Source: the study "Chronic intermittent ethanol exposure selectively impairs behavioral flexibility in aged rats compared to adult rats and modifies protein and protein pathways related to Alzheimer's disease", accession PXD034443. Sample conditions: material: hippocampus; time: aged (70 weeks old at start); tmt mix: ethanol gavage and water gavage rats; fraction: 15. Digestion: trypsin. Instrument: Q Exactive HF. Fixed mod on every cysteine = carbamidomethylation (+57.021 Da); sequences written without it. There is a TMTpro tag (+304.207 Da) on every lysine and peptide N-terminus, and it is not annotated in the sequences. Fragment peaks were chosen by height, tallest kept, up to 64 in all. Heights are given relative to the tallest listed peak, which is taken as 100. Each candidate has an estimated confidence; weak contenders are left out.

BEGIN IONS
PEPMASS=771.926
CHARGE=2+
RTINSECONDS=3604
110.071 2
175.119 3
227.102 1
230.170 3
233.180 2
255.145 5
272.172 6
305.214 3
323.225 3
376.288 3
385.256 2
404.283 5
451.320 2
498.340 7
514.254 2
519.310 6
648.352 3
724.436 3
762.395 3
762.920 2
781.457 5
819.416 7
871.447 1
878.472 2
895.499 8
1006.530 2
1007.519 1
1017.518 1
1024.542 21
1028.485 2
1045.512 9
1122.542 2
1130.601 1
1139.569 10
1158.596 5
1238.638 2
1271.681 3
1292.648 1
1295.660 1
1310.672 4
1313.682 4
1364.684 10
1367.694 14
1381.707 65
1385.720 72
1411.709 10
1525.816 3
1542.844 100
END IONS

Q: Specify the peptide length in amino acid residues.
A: 11 residues in total.

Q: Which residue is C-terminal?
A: Arginine (R)

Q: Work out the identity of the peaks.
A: y1 (175.119), y2-NH3 (255.145), y2 (272.172), intact tag (305.214), a1 (376.288), y3 (385.256), b1 (404.283), y4 (498.340), b2 (519.310), b3 (648.352), y6 (724.436), b4 (762.395), p-H2O^2 (762.920), y7 (781.457), b5 (819.416), y8-NH3 (878.472), y8 (895.499), y9-H2O (1006.530), y9-NH3 (1007.519), a7 (1017.518), y9 (1024.542), b7-NH3 (1028.485), b7 (1045.512), y10-NH3 (1122.542), a8 (1130.601), y10 (1139.569), b8 (1158.596), b9 (1271.681), p (1542.844)

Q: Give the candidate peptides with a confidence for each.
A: VDENGPELLPR (confident, 99%)

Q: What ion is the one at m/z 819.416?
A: At m/z 819.416: b5, corresponding to the first 5 residues (VDENG), charge 1+.

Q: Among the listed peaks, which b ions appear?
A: b1, b2, b3, b4, b5, b7, b8 and b9.

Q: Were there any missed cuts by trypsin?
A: Missed sites: 0.